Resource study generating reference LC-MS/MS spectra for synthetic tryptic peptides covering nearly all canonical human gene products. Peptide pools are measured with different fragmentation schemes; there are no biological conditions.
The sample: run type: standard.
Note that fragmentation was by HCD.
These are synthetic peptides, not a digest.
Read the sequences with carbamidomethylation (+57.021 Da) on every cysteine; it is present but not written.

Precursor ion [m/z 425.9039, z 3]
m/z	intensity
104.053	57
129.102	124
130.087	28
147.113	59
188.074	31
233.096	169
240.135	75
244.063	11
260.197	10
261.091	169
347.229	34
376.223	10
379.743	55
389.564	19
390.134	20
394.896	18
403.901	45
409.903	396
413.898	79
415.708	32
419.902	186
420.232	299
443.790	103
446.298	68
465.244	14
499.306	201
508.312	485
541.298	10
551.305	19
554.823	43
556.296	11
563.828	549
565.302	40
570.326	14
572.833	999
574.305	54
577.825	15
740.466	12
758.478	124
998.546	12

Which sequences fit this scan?
MEEKPSKVSLK
Match probability: 0.99

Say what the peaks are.
104.053 is M immonium, 129.102 is y1-H2O, 130.087 is y1-NH3, 147.113 is y1, 233.096 is a2, 260.197 is y2, 261.091 is b2, 347.229 is y3, 379.743 is y7²⁺, 390.134 is b3, 415.708 is b7²⁺, 419.902 is p-H2O³⁺, 420.232 is p-NH3³⁺, 443.790 is y8²⁺, 446.298 is y4, 465.244 is b8²⁺, 499.306 is y9-H2O²⁺, 508.312 is y9²⁺, 556.296 is b10-H2O²⁺, 563.828 is y10-H2O²⁺, 565.302 is b10²⁺, 572.833 is y10²⁺, 740.466 is y7-H2O, 758.478 is y7

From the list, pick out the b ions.
b2, b3, b7, b8 and b10.

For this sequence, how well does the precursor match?
Theoretical m/z 425.9041; mass error -0.4 ppm.

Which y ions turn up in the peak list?
y1, y2, y3, y4, y7, y8, y9 and y10.

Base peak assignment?
The signal at m/z 572.833 corresponds to y10²⁺, namely the last 10 residues (EEKPSKVSLK), charge 2+.